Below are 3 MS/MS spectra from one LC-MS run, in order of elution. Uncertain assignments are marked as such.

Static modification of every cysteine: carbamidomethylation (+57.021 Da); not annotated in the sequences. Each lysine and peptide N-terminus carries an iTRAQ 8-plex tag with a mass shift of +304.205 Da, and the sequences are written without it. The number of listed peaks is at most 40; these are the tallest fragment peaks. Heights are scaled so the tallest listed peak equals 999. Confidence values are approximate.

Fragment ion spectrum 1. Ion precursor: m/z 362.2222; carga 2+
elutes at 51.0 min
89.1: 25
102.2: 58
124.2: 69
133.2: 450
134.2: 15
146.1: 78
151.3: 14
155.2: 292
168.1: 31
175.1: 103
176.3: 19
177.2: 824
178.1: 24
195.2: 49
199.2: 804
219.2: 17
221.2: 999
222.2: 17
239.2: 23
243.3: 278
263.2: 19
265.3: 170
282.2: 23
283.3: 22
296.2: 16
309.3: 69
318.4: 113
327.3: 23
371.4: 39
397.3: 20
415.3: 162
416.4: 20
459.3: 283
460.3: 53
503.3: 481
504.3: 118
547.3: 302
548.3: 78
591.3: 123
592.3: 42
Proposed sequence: no reliable match

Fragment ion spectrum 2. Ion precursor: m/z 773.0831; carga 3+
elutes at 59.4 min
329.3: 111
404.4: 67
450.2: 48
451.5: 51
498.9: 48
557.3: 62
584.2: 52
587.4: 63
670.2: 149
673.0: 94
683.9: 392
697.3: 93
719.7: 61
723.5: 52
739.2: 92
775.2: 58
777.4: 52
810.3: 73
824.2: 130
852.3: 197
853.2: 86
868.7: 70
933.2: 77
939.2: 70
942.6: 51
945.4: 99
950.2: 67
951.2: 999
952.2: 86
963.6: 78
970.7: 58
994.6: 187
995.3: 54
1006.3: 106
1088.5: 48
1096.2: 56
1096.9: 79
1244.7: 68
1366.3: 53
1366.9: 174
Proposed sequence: not identified

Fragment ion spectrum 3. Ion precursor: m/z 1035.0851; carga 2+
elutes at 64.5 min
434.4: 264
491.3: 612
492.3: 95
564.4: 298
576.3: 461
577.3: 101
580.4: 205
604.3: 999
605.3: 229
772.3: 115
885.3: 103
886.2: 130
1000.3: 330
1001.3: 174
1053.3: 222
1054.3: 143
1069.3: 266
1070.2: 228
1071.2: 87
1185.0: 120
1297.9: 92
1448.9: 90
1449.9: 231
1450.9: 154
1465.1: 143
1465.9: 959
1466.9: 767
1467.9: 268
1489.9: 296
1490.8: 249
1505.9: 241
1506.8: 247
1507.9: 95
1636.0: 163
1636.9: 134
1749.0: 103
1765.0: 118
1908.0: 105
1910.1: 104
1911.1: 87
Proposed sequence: no peptide assigned

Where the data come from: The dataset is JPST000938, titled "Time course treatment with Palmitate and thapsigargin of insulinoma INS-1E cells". Origin (species): Rattus rattus. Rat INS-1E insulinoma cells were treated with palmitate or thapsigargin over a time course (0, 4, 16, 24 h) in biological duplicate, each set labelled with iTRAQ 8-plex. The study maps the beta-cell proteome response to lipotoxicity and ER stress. Conditions of this sample: material: INS-1E insulinoma cells; strain: INS-1E. Enzyme used for proteolysis: trypsin. Spectra from LTQ Orbitrap Velos, fragmentation method CID. Fragment masses are of low resolution, good to about 0.5 m/z.